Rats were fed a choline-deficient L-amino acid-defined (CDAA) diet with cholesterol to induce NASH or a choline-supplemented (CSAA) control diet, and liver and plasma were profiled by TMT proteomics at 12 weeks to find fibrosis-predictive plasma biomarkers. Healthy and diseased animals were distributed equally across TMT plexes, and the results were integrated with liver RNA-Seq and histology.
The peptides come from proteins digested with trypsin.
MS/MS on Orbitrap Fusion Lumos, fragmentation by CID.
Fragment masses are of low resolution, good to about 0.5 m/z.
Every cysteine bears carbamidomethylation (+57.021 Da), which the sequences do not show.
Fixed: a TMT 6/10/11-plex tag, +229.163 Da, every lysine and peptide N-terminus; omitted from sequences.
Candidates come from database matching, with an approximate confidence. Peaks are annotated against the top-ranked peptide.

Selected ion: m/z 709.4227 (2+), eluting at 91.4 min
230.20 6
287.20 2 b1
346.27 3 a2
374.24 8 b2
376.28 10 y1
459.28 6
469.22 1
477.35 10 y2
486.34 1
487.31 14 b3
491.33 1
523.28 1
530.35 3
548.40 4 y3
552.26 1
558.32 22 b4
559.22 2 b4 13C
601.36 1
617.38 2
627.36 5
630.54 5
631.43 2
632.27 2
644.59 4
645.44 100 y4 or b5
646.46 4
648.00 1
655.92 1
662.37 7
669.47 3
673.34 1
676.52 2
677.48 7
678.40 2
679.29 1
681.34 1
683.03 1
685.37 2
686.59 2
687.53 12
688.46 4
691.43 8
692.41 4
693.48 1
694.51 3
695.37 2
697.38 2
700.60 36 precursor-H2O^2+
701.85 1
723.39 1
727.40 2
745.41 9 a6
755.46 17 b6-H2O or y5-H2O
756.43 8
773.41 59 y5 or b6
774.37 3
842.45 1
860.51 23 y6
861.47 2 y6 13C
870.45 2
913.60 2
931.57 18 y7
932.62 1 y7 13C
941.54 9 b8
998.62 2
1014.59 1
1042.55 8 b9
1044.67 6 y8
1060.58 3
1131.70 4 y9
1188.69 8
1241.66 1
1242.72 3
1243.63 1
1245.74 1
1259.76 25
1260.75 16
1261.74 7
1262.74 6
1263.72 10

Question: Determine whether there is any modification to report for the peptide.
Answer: No, nothing to report.

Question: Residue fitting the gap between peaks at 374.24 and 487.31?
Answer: gap=113.07; residue=leucine or isoleucine (L/I); residue mass=113.08

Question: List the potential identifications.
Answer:
- GSLASQPATK (confident, 99%)

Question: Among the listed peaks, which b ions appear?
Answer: b1, b2, b3, b4, b8 and b9.

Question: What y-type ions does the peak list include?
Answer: y1, y2, y3, y6, y7, y8 and y9.

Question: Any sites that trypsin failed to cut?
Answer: None were missed.